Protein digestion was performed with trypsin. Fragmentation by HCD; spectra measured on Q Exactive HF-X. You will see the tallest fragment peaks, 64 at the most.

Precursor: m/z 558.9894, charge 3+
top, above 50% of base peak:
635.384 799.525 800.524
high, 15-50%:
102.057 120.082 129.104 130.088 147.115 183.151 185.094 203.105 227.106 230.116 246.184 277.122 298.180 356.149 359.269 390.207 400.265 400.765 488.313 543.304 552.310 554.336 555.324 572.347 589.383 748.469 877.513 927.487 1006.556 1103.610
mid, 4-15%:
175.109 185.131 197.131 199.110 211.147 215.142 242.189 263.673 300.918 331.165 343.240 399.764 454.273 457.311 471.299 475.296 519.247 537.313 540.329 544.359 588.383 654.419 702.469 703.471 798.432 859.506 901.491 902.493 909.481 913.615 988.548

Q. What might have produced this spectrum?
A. KITQTPEEIFEIVK
Conf.: confident, 99%

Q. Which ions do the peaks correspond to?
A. 147.12 (y1+ +K), 246.18 (y2+ +V), 359.27 (y3+ +I), 488.31 (y4+ +E), 635.38 (y5+ +F), 748.47 (y6+ +I), 877.51 (y7+ +E), 1006.56 (y8+ +E), 1103.61 (y9+ +P), 552.31 (y9++), 242.19 (b2+ +KI), 343.24 (b3+ +T), 471.30 (b4+ +Q), 572.35 (b5+ +T), 927.49 (b8+ +PEE), 129.10 (y1-H2O+), 130.09 (y1-NH3+), 859.51 (y7-H2O+), 988.55 (y8-H2O+), 543.30 (y9-H2O++), 454.27 (b4-NH3+), 554.34 (b5-H2O+), 555.32 (b5-NH3+), 909.48 (b8-H2O+), 197.13 (int(IT-H2O)), 199.11 (int(TP)), 215.14 (int(IT)), 227.11 (int(PE)), 230.12 (int(TQ)), 277.12 (int(FE)), 331.17 (int(TQT)), 356.15 (int(PEE)), 390.21 (int(EIF)), 102.06 (imm. E), 120.08 (imm. F)

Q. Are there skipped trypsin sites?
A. n = 1; after K1.